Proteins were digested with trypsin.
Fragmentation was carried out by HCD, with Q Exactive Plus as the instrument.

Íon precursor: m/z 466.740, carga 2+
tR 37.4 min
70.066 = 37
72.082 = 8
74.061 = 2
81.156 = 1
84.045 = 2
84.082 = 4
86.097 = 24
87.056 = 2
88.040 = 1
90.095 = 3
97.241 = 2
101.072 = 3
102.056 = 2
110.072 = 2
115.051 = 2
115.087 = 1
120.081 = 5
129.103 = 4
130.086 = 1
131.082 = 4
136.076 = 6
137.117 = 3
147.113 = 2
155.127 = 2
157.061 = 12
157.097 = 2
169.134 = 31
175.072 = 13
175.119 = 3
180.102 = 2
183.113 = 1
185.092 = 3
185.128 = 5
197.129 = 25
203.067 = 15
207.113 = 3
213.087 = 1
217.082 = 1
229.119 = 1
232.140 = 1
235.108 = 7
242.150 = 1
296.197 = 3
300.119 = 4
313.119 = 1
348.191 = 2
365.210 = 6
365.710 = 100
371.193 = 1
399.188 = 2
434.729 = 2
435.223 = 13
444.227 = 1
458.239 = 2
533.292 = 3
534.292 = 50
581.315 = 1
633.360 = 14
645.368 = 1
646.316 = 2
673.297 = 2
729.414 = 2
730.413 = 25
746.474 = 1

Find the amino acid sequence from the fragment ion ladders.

The neutral mass is 931.465 Da for the 2+ precursor at m/z 466.740.

y-ion ladder, read starting at the C-terminus, from H2O plus a proton (19.018):
y1 185.128: +166.110 = R(+10.01)
y2 348.191: +163.063 = Y
y3 435.223: +87.032 = S
y4 534.292: +99.069 = V
y5 633.360: +99.068 = V
y6 730.413: +97.053 = P
Last y ion to MH+: 202.06 = a gap (could be A + M, or D + S, in either order)

b ions read from the N-terminal end; the starting point is a proton (1.007):
b2 203.067: +202.060 = a gap (could be A + M, or D + S, in either order)
b3 300.119: +97.052 = P
b4 399.188: +99.069 = V

Partial sequence: <202.060>PVVSYR[Label:13C(6)15N(4)].

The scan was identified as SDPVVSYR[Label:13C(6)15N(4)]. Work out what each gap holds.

Gap 202.060 -> SD (202.059)
The whole peptide comes to 931.464 Da, against 931.465 measured.

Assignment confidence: 99%
Assigned peaks: y6++ = 365.71; y4 = 534.29; Imm-P = 70.07; PV-CO internal = 169.13; PV internal = 197.13; y6 = 730.41; b2 = 203.07; y5 = 633.36; a2 = 175.07; y3 = 435.22; Imm-V = 72.08; Imm-Y = 136.08; y1 = 185.13; b3 = 300.12; DP-CO internal = 185.09; PVV internal = 296.20; b4 = 399.19; y2 = 348.19; a4 = 371.19; Imm-D = 88.04; DP internal = 213.09